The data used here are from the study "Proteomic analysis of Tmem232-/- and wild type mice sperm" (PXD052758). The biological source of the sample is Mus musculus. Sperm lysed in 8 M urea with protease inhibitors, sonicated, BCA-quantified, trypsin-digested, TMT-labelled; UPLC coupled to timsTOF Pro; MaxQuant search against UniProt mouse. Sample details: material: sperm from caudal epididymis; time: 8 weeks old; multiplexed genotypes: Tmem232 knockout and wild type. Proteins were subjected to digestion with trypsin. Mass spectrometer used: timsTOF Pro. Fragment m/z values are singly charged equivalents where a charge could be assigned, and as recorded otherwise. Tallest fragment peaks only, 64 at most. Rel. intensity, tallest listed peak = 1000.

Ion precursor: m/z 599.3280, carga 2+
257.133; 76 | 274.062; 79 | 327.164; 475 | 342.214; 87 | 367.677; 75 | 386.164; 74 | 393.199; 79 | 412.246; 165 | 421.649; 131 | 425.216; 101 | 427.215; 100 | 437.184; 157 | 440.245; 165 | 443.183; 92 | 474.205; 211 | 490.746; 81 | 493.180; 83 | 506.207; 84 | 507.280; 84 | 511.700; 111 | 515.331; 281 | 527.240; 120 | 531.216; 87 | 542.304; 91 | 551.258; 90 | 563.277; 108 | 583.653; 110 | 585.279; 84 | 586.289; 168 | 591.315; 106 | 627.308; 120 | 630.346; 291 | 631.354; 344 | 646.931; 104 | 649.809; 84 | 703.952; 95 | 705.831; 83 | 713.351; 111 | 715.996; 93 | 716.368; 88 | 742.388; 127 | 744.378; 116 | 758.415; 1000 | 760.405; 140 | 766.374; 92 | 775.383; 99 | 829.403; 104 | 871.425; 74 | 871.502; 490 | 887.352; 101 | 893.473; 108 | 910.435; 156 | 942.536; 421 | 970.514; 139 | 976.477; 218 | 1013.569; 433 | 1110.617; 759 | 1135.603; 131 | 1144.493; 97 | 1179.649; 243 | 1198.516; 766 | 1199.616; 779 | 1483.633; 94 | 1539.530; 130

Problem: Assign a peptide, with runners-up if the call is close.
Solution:
#1 SPAAIQDAGVLR: 0.99

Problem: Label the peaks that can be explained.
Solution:
327.164	b(4)
440.245	b(5)
515.331	y(5)
630.346	y(6)
758.415	y(7)
871.502	y(8)
942.536	y(9)
1013.569	y(10)
1110.617	y(11)

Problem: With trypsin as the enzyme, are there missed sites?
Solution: No, none.